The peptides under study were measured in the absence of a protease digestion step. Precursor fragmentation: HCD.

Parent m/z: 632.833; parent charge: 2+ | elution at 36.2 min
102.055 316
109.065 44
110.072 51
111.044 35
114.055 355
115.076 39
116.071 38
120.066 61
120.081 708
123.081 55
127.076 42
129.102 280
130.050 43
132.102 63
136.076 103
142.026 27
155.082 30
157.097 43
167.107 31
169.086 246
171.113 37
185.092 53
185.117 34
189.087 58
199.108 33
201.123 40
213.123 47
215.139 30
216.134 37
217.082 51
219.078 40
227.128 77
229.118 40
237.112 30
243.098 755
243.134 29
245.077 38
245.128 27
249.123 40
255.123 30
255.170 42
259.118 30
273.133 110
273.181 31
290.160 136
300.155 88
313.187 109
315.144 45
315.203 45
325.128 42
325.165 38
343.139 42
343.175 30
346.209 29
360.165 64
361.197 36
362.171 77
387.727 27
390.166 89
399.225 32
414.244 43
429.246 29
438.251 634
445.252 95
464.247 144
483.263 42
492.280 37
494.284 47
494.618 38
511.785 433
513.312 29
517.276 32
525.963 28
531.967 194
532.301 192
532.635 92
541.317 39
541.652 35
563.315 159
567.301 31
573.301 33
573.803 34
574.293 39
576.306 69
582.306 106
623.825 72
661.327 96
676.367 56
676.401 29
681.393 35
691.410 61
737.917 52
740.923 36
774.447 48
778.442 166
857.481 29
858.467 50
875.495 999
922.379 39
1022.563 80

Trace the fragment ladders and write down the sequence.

The 2+ precursor ion, m/z 632.833, has neutral mass 1263.651 Da.

Stepping through the y ions from the C-terminus, beginning from water plus a proton (19.018):
y1 120.066: +101.048 = T
y? 464.247: +344.181 = residues left unassigned
y? 563.315: +99.068 = V
y? 691.410: +128.095 = K
y? 778.442: +87.032 = S
y? 875.495: +97.053 = P
y? 1022.563: +147.068 = F
Spacing between the final y ion and MH+: 242.10 = a gap that fits N + Q (order open)

From a start of one proton (1.007), the b ions read from the N-terminal end:
b1 114.055: +113.048 = A with the terminal +42.01
b2 243.098: +129.043 = E
b3 390.166: +147.068 = F

What the steps support is [Acetyl]-AEFPSKV{344.181}T; they leave the rest open.

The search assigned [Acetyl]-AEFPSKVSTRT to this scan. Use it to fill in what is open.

STR accounts for the 344.181 gap (calc. 344.181).
Its calculated mass is 1263.646 Da, and the precursor gives 1263.651.

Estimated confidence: very strong, 99%
Identified fragments: 120.066 [y1+ +T], 464.247 [y4+ +STR], 563.315 [y5+ +V], 691.410 [y6+ +K], 346.209 [y6++], 778.442 [y7+ +S], 875.495 [y8+ +P], 438.251 [y8++], 1022.563 [y9+ +F], 511.785 [y9++], 576.306 [y10++ +E], 114.055 [b1+ +[Acetyl]-A], 243.098 [b2+ +E], 390.166 [b3+ +F], 573.301 [b10++], 102.055 [y1-H2O+], 857.481 [y8-H2O+], 858.467 [y8-NH3+], 429.246 [y8-H2O++], 567.301 [y10-H2O++], 362.171 [a3+], 623.825 [precursor-H2O++], 157.097 [internal-PS-CO], 185.092 [internal-PS], 189.087 [internal-ST], 216.134 [internal-SK], 245.128 [internal-FP], 313.187 [internal-PSK], 315.203 [internal-SKV], 120.081 [imm F], 573.803 [b10++ isotope]